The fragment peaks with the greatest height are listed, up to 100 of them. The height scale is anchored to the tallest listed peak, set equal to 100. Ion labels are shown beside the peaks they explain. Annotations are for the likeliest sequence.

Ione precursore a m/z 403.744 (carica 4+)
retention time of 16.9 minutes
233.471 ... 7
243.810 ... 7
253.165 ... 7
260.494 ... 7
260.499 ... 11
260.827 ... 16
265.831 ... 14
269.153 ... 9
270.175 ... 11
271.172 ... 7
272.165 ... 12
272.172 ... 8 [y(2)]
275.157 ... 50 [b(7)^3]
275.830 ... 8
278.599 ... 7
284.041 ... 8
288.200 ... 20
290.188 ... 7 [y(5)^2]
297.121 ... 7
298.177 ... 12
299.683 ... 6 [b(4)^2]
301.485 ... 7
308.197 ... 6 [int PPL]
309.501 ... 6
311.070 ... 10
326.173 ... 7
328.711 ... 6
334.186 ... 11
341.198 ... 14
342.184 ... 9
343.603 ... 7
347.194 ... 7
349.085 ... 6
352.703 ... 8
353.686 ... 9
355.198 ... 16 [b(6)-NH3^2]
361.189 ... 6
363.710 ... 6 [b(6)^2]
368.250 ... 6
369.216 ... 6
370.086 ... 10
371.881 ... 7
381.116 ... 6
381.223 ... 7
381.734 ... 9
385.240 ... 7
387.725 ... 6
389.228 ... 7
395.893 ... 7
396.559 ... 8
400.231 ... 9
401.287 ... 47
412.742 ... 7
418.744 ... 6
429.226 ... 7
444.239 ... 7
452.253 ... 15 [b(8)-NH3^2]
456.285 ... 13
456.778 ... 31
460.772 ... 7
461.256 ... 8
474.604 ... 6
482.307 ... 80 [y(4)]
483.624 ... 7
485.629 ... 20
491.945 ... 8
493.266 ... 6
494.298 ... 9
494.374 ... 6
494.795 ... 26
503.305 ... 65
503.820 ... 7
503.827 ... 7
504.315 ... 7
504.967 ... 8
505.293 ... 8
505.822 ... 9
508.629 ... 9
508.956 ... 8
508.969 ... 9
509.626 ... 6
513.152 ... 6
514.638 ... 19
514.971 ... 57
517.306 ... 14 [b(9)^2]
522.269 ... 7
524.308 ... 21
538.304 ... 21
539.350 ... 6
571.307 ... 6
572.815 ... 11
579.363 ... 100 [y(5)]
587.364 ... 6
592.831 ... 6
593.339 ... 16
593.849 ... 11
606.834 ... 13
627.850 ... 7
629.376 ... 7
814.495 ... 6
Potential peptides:
  RRERGAPPLPPIPR (prob. 0.90)
Modified residues: none
Chemical formula: C71H122N26O17
Monoisotopic mass: 1610.9481 Da
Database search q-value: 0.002
Organism: Mus musculus
Neutral mass: 1610.947 Da

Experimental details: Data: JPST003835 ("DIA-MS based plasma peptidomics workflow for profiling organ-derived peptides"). Sample: Mus musculus. Sample details: material: kidney; extract: endogenous peptide extract. The analysis was done without digesting the sample with a protease. These spectra were measured on timsTOF HT.